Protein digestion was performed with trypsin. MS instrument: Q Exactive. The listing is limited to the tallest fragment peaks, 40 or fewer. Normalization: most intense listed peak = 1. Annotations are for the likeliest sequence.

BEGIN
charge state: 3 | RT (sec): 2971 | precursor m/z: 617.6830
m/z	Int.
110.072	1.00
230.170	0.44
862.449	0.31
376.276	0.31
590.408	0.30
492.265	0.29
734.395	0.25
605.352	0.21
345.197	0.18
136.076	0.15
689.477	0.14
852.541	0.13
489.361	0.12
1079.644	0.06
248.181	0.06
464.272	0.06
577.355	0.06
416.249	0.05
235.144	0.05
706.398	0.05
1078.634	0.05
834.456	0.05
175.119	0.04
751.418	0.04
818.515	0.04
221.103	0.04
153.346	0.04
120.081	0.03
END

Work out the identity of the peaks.
376.276 = y1, 489.361 = y2, 590.408 = y3, 689.477 = y4, 852.541 = y5, 345.197 = b1, 492.265 = b2, 605.352 = b3, 734.395 = b4, 862.449 = b5, 464.272 = a2, 577.355 = a3, 706.398 = a4, 834.456 = a5, 110.072 = Imm-H, 120.081 = Imm-F, 136.076 = Imm-Y, 230.170 = cleaved tag

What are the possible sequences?
* (tmt)-DFIEQHYVTLK(tmt) | very high, 99%